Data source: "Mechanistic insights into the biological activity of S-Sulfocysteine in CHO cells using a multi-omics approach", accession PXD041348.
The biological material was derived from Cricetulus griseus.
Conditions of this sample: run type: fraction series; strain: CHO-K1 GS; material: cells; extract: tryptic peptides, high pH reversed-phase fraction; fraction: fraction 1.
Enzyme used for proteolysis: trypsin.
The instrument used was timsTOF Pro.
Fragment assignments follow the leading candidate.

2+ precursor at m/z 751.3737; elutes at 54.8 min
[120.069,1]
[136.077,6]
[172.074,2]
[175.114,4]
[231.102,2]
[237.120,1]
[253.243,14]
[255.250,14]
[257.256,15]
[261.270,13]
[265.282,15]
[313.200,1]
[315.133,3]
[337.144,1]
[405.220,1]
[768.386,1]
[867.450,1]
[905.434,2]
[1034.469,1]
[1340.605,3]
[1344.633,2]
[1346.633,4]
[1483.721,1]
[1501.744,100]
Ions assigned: prec = 1501.74, immonium Y = 136.08, y8 = 905.43, b4 = 768.39, y9 = 1034.47, b5 = 867.45
Call: (+304.21)-YEGNVTEETR
Reliability: 90%
Backbone bonds with an ion: 4 of 9; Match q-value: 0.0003; Source protein: Activating signal cointegrator 1 complex subunit 3 (Dhx37, A0A8C2MBM7); Location: 331-340; Species: Cricetulus griseus; Observed mass: 1500.733 Da; Residues whose order the peaks leave open: G3-N4, T6-R10